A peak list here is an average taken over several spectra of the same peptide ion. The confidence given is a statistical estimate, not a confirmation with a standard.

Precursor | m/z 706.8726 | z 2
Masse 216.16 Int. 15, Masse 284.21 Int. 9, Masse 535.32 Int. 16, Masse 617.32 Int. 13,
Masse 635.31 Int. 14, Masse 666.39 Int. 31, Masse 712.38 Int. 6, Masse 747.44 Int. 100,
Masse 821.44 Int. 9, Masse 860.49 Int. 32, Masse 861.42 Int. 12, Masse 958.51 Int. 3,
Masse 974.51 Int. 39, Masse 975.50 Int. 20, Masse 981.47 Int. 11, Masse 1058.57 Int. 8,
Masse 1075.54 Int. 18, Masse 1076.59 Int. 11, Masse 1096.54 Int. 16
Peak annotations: 747.44 y6 | 974.51 y8 | 860.49 y7 | 666.39 b6 | 975.50 y8 13C | 1075.54 y9 | 535.32 b5-H2O | 617.32 y5-NH3 | 861.42 y7 13C | 1076.59 y9 13C | 1058.57 y9-NH3
Sequence: Q[-17.0265]ILTNIIQSEDR - 90%
PTMs: cyclisation to pyroglutamate on Q1
Molecular formula: C60H101N17O22
Backbone bonds with an ion: 4 of 11
Order taken from the database: Q1-L3, I7-R12

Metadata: The sample was obtained from Escherichia coli. The method of fragmentation was HCD. Expect fragment mass errors of up to 0.5 m/z.